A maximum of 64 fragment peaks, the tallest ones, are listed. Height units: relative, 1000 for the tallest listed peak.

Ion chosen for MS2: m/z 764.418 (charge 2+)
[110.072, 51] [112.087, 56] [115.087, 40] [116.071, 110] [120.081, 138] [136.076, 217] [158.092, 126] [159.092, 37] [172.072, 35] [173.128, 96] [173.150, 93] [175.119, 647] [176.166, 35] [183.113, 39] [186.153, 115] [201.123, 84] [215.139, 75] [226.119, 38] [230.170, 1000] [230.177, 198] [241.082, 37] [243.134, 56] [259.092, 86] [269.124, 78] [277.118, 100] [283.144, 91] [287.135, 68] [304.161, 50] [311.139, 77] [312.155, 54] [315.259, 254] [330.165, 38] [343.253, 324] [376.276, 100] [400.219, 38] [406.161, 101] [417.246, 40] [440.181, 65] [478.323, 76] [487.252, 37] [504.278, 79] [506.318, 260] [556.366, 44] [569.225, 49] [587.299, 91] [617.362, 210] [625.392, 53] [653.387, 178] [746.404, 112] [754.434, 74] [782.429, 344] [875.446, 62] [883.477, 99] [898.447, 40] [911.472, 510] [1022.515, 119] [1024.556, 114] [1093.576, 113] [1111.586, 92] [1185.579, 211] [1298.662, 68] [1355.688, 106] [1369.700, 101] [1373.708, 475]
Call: [TMT6plex]-LYFEELSLER, 0.99
Modifications: a TMT 6/10/11-plex tag on the N-terminus; Formula: C68[13C]4H111N14[15N]O21; Backbone bonds with an ion: 9 of 9; Protein match: Carbamoyl-phosphate synthase [ammonia], mitochondrial (CPS1, P31327); Organism: Homo sapiens; Observed mass: 1526.821 Da; Order not shown by the fragments: none
Annotation:
175.119	y1
304.161	y2
417.246	y3
504.278	y4
617.362	y5
746.404	y6
875.446	y7
1022.515	y8
1185.579	y9
343.253	b1
506.318	b2
653.387	b3
782.429	b4
911.472	b5
1024.556	b6
1111.586	b7
158.092	y1-17
287.135	y2-17
400.219	y3-17
487.252	y4-17
1093.576	b7-18
315.259	a1
478.323	a2
625.392	a3
754.434	a4
883.477	a5
173.128	internal-LS-28
183.113	internal-LS-18
201.123	internal-LS
215.139	internal-EL-28
241.082	internal-EE-18
243.134	internal-EL
259.092	internal-EE
277.118	internal-FE
283.144	internal-YF-28
311.139	internal-YF
312.155	internal-ELS-18
330.165	internal-ELS
406.161	internal-FEE
440.181	internal-YFE
569.225	internal-YFEE
112.087	R-17 immonium
120.081	F immonium
136.076	Y immonium
230.170	intact tag

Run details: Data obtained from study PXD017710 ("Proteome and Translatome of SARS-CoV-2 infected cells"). The biological material was derived from Homo sapiens. Experimental condition: run type: fraction series; material: cells; fraction: 4. Digestion of the proteins employed trypsin. Instrument: Q Exactive HF, HCD.